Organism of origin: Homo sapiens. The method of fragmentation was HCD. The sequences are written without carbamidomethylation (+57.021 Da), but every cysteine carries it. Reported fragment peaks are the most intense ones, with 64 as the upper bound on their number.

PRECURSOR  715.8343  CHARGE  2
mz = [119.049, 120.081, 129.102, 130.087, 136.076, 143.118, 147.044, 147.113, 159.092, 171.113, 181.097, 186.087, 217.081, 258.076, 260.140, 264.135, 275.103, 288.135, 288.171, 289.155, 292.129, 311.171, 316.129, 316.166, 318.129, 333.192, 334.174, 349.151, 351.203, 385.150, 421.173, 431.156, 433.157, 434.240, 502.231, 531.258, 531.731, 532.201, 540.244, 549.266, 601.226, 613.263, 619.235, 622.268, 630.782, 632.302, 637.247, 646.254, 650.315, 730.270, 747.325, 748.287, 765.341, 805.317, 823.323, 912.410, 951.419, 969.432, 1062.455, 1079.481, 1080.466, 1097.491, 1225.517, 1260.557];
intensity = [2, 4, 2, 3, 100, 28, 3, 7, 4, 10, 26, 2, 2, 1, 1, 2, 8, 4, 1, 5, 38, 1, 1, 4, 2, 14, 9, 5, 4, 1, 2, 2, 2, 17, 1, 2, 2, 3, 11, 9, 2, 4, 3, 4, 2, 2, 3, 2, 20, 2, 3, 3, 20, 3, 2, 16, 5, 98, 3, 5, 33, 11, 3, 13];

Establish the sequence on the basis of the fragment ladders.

Neutral precursor mass: 1429.654 Da, from m/z 715.8343 at charge 2+.

From the C-terminus, the y series, with water plus one proton (19.018) as its origin:
y1 147.113: +128.095 = K
y2 333.192: +186.079 = W
y3 434.240: +101.048 = T
y4 549.266: +115.026 = D
y5 650.315: +101.049 = T
y6 765.341: +115.026 = D
y7 912.410: +147.069 = F
y8 969.432: +57.022 = G
y9 1097.491: +128.059 = Q
y10 1260.557: +163.066 = Y
MH+ minus the last y ion: 170.10 = maybe A + V, or G + L/I; order not shown

b series | from N-terminus | start H+ (1.007):
b2 171.113: +170.106 = maybe A + V, or G + L/I; order not shown
b3 334.174: +163.061 = Y

Result: <170.106>YQGFDTDTWK, incomplete where a mass is shown.

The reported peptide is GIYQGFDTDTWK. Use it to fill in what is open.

GI weighs 170.106, for the gap of 170.106.
Calculated mass 1429.651 Da; observed 1429.654 Da.

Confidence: secure, 99%
Explained peaks:
mz,ion
120.081,immonium F
129.102,y1-18
130.087,y1-17
136.076,immonium Y
143.118,a2
147.113,y1
159.092,immonium W
171.113,b2
186.087,internal-QG
217.081,internal-DT
260.140,internal-TW-28
264.135,internal-YQ-28
288.135,internal-TW
292.129,internal-YQ
316.166,b3-18
318.129,internal-TDT
333.192,y2
334.174,b3
349.151,internal-YQG
421.173,internal-GFDT
433.157,internal-DTDT
434.240,y3
502.231,b5-17
531.258,y4-18
540.244,y9-18^2+
549.266,y4
622.268,y10-17^2+
630.782,y10^2+
632.302,y5-18
650.315,y5
747.325,y6-18
765.341,y6
912.410,y7
951.419,y8-18
969.432,y8
1079.481,y9-18
1080.466,b10-18
1097.491,y9
1260.557,y10